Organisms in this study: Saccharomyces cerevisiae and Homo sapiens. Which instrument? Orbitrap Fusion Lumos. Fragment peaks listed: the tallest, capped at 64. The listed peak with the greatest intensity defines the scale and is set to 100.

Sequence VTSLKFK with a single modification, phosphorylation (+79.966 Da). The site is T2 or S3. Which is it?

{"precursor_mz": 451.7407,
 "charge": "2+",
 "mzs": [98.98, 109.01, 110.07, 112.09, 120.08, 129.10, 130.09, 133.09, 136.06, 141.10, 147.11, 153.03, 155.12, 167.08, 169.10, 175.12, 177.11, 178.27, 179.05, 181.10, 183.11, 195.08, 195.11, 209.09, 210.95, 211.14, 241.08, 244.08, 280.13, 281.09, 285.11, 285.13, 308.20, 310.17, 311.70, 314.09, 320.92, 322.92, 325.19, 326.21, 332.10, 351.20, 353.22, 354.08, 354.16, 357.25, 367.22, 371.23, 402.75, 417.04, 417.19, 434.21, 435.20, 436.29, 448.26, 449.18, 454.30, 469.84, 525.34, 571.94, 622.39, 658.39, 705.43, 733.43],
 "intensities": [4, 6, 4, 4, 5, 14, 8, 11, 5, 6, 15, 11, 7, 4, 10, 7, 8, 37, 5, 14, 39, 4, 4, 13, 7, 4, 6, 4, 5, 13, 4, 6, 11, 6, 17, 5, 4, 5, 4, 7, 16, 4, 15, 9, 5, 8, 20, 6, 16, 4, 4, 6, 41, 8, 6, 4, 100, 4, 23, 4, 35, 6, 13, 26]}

It sits on T2: VT(ph)SLKFK. Evidence: b2 at 281.09, y5^2 at 311.70 and y5 at 622.39. Fits T2. Does not fit S3.

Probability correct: 0.99
Annotated peaks: 183.11 = b2-H3PO4, 622.39 = y5, 311.70 = y5^2, 402.75 = precursor-H3PO4^2, 353.22 = y6-H3PO4^2, 147.11 = y1, 129.10 = y1-H2O, 281.09 = b2, 705.43 = y6-H3PO4, 130.09 = y1-NH3, 658.39 = b6-H3PO4, 120.08 = imm F